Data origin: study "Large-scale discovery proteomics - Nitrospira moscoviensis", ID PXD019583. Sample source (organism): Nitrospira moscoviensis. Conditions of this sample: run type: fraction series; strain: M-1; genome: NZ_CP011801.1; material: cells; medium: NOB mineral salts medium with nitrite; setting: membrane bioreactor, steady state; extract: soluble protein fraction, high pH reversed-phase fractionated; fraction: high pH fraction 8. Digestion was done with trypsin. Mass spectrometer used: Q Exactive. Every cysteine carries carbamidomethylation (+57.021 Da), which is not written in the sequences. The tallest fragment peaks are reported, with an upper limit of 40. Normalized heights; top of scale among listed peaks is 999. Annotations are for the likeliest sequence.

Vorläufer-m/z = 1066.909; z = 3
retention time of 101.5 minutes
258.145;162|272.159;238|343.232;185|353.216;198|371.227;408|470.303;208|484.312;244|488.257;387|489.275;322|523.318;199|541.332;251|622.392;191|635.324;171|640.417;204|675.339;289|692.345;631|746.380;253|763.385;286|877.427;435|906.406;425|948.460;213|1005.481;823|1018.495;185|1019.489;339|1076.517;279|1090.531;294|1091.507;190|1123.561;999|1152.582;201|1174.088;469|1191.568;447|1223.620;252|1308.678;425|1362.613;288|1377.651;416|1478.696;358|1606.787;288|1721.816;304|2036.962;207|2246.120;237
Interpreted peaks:
ion	m/z
internal VTG	258.145
internal TGL	272.159
internal VTGL	371.227
b5	470.303
y5	489.275
b7-H2O	622.392
y7	675.339
y8	746.380
y9	906.406
y20++	1018.495
y10	1019.489
y11	1090.531
y22++	1123.561
y23++	1174.088
y12	1191.568
y24++	1223.620
y26++	1308.678
y13	1377.651
y14	1478.696
y15	1606.787
y16	1721.816
y22	2246.120
Assignment: IVVTGLGLVTPLGTGVDKTWTALCAGESGIGR (99%)
PTMs: only the fixed ones
Molecular formula: C141H236N38O44S
Monoisotopic mass: 3197.7118 Da
Matched intensity: 58%
Backbone bonds with an ion: 17 of 31
Protein's organism: Nitrospira moscoviensis
Precursor neutral mass: 3197.705 Da
Residues the ladder does not order: I1-G5, G7-L8, P11-L12, G13-V16, G26-E27, S28-R32